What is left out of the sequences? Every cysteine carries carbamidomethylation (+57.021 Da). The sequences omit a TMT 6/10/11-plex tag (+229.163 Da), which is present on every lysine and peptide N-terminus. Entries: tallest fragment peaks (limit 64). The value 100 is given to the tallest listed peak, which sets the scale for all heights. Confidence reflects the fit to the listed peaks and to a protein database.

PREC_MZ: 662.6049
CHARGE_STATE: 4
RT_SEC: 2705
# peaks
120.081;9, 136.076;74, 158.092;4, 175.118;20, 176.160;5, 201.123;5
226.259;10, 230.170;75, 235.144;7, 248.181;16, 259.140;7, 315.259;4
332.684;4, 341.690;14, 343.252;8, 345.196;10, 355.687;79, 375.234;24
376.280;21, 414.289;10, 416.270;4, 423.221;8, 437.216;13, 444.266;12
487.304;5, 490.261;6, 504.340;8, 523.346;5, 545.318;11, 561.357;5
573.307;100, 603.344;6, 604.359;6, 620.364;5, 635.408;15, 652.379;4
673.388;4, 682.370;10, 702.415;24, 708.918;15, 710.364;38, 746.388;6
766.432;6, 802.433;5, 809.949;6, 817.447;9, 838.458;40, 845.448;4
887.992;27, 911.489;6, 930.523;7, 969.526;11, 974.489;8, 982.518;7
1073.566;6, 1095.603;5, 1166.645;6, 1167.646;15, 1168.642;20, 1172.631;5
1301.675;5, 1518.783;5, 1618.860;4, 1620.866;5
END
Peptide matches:
  DVEHYVGSDKEIDVIDVTR: 99%
Precursor mass error: -0.1 ppm
Intensity explained: 70%
Bonds covered: 16 of 18
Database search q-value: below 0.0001
Protein: Histone lysine demethylase PHF8 (PHF8, Q9UPP1)
Residues: 182-200
Ion assignments: 175.12 [y1]; 375.23 [y3]; 490.26 [y4]; 603.34 [y5]; 702.42 [y6]; 817.45 [y7]; 930.52 [y8]; 708.92 [y10^2]; 766.43 [y11^2]; 1618.86 [y12]; 809.95 [y12^2]; 838.46 [y13^2]; 887.99 [y14^2]; 969.53 [y15^2]; 345.20 [b1]; 444.27 [b2]; 573.31 [b3]; 710.36 [b4]; 355.69 [b4^2]; 437.22 [b5^2]; 158.09 [y1-NH3]; 259.14 [y2-NH3]; 416.27 [a2]; 545.32 [a3]; 682.37 [a4]; 201.12 [internal-VT]; 487.30 [internal-KE]; 136.08 [imm(Y)]; 230.17 [intact tag]

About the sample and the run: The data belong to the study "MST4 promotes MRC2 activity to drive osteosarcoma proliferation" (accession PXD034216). Sample: Homo sapiens. Experimental condition: strain: SaOS-2; material: osteosarcoma cells; tmt mix: MST4 overexpression and empty vector control, three replicates each. Proteins were subjected to digestion with trypsin. MS/MS on Orbitrap Fusion, fragmentation by HCD.